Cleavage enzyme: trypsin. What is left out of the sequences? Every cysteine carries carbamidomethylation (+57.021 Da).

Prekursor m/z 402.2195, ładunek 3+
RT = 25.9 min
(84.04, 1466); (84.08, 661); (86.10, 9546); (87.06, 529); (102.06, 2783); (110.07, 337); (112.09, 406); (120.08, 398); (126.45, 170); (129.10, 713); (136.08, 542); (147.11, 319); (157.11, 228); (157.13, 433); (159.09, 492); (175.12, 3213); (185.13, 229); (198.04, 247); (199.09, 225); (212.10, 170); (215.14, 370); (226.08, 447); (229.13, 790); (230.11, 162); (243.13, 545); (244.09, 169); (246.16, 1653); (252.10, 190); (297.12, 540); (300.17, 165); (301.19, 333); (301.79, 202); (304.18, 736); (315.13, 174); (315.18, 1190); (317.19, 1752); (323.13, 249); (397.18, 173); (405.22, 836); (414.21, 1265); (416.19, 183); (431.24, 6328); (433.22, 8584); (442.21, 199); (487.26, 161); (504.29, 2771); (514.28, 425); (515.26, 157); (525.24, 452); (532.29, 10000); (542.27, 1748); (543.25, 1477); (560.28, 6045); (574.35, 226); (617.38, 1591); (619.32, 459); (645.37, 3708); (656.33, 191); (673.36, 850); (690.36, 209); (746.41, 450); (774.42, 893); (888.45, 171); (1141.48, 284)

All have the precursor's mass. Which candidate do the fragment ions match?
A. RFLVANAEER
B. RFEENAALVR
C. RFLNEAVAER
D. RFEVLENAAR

Candidate D, RFEVLENAAR. Tally of matched b and y ions: 2 for A, 3 for B, 2 for C and 12 for D.

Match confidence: 0.99
Fragment annotation: 532.29 = b4, 86.10 = L/I immonium, 433.22 = b3, 431.24 = y4, 560.28 = y5, 645.37 = b5, 175.12 = y1, 102.06 = E immonium, 504.29 = a4, 317.19 = y3, 542.27 = y5-18, 246.16 = y2, 617.38 = a5, 543.25 = y5-17, 84.04 = E-18 immonium, 414.21 = y4-17, 774.42 = b6, 673.36 = y6, 405.22 = a3, 229.13 = y2-17, 304.18 = b2, 243.13 = LE internal, 297.12 = ENA-18 internal, 87.06 = N immonium, 746.41 = a6, 226.08 = EN-18 internal, 514.28 = b4-18, 112.09 = R-17 immonium, 120.08 = F immonium, 215.14 = LE-28 internal, 157.11 = y1-18, 656.33 = y6-17, 416.19 = b3-17, 315.13 = ENA internal, 888.45 = b7, 244.09 = EN internal, 300.17 = y3-17, 515.26 = b4-17